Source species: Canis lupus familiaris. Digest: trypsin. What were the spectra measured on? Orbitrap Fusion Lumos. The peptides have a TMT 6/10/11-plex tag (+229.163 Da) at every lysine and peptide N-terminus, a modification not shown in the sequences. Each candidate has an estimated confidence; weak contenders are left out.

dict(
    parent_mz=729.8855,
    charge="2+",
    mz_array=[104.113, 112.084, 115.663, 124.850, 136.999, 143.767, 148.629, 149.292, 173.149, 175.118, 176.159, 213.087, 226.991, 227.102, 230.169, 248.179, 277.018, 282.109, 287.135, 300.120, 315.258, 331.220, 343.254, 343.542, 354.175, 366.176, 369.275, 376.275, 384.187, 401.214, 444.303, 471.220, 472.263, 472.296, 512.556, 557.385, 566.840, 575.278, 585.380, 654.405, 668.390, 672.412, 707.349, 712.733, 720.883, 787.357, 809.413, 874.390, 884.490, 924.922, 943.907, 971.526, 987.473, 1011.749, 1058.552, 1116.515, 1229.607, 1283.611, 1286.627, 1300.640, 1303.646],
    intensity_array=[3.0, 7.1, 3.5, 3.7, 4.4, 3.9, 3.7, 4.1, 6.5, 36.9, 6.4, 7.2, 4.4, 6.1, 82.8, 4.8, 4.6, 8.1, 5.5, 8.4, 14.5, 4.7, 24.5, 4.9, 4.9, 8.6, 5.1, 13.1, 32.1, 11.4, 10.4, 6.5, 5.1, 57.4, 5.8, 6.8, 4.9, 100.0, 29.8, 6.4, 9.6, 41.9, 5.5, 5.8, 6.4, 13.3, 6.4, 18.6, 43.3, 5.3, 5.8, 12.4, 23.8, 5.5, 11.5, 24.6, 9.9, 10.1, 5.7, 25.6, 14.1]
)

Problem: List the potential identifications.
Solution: LEISPDSSPER
How sure: 99%

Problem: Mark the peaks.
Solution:
175.118,y1+
213.087,internal PD
227.102,internal PE
230.169,cleaved tag
282.109,internal SPD-H2O
287.135,y2-NH3+
300.120,internal SPD
315.258,a1+
343.254,b1+
384.187,y3-NH3+
401.214,y3+
444.303,a2+
471.220,y4-NH3+
472.296,b2+
557.385,a3+
575.278,y5+
585.380,b3+
654.405,b4-H2O+
672.412,b4+
720.883,precursor-H2O++
787.357,y7+
874.390,y8+
884.490,b6+
971.526,b7+
987.473,y9+
1058.552,b8+
1116.515,y10+

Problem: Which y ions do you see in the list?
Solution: y1, y3, y5, y7, y8, y9 and y10.

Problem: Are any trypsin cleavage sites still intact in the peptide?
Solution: No site was missed.

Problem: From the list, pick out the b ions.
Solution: b1, b2, b3, b4, b6, b7 and b8.

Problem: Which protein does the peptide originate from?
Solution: Plakophilin-2 (PKP2, A0A8C0PIH0), residues 209 to 219 (shared; other genes: 2).